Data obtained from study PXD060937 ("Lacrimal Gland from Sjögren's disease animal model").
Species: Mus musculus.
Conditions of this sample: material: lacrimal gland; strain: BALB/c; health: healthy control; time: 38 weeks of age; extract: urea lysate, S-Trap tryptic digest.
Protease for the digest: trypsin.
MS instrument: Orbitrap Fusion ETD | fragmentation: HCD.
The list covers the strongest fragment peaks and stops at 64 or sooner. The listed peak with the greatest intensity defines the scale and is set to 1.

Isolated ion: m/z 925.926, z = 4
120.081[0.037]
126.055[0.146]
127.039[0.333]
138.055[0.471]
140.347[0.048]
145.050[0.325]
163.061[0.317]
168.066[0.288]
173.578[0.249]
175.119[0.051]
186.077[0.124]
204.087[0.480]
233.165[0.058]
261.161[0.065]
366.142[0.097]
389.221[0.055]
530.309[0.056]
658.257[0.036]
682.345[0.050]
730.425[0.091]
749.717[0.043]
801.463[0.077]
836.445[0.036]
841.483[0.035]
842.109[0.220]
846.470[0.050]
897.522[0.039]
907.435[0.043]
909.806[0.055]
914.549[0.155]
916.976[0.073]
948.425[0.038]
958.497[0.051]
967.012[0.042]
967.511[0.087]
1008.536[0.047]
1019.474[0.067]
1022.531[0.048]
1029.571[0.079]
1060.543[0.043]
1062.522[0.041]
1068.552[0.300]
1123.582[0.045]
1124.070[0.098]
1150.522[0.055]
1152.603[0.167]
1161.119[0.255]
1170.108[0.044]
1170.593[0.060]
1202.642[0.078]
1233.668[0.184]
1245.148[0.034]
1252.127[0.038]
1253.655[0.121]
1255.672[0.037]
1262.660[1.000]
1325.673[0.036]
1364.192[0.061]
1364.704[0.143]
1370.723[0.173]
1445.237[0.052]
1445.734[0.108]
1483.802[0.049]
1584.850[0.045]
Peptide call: LFQPN[+1378.4757]HTIHGFDLASINIQR picked at isotope +1 (prob. 90%)
Modified residues: an N-glycan of composition HexNAc2Hex6 on N5 | Formula: C157H247N33O69 | Theoretical neutral mass: 3698.6833 Da | Bond coverage: 12 of 19 | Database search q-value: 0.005 | Protein match: Lactoperoxidase (Lpo, Q5SW46) | Protein positions: 536-555 | Taxon: Mus musculus | Precursor neutral mass: 3699.675 Da (M+1 peak) | Residues whose order the peaks leave open: L1-F2, P4-H6, G10-F11, S15-I16, N17-Q19
Fragment ions: 120.081 imm(F) | 138.055 HexNAc fragment oxonium | 168.066 HexNAc-2H2O oxonium | 175.119 y(1) | 186.077 HexNAc-H2O oxonium | 204.087 HexNAc oxonium | 233.165 a(2) | 261.161 b(2) | 366.142 HexHexNAc oxonium | 389.221 b(3) | 530.309 y(4) | 730.425 y(6) | 801.463 y(7) | 842.109 Y1^3+ | 897.522 y(8)-NH3 | 909.806 Y2^3+ | 914.549 y(8) | 958.497 y(17)-NH3^2+ | 967.012 y(17)^2+ | 967.511 y(17)^2+ iso1 | 1022.531 y(18)-NH3^2+ | 1029.571 y(9) | 1161.119 Y0^2+ | 1233.668 y(11) | 1262.660 Y1^2+ | 1364.192 Y2^2+ | 1364.704 Y2^2+ iso1 | 1370.723 y(12) | 1445.237 Y3^2+ | 1445.734 Y3^2+ iso1 | 1483.802 y(13) | 1584.850 y(14)